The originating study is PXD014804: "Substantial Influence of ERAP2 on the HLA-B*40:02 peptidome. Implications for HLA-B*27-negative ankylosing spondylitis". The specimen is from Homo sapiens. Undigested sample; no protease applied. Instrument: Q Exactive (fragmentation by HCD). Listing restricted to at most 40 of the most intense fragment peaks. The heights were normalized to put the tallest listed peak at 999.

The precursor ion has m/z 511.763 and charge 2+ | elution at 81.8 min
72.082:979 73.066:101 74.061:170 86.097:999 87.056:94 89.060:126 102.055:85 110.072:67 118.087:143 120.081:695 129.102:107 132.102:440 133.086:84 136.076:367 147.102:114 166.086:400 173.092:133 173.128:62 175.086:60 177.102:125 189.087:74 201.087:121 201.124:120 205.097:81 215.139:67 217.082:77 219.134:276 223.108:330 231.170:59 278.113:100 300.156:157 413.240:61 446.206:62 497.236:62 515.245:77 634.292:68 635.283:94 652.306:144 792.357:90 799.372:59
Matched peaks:
132.102 y1
231.170 y2
201.087 b2
515.245 b6
792.357 b8
497.236 b6-H2O
173.092 a2
173.128 internal-SL-CO
201.124 internal-SL
278.113 internal-YN
72.082 Imm-V
86.097 Imm-L/I
87.056 Imm-N
102.055 Imm-E
136.076 Imm-Y
Matches:
1) AEGGSLYNVL - highly likely, 90%
Chemical formula: C45H71N11O16
Theoretical neutral mass: 1021.5080 Da
Intensity explained: 50%
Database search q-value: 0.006
Protein match: Mitogen-activated protein kinase kinase kinase 7 (MAP3K7, O43318)
Position in protein: 107-116
Neutral mass: 1021.511 Da
Order taken from the database: A1-E2, G3-L6, Y7-N8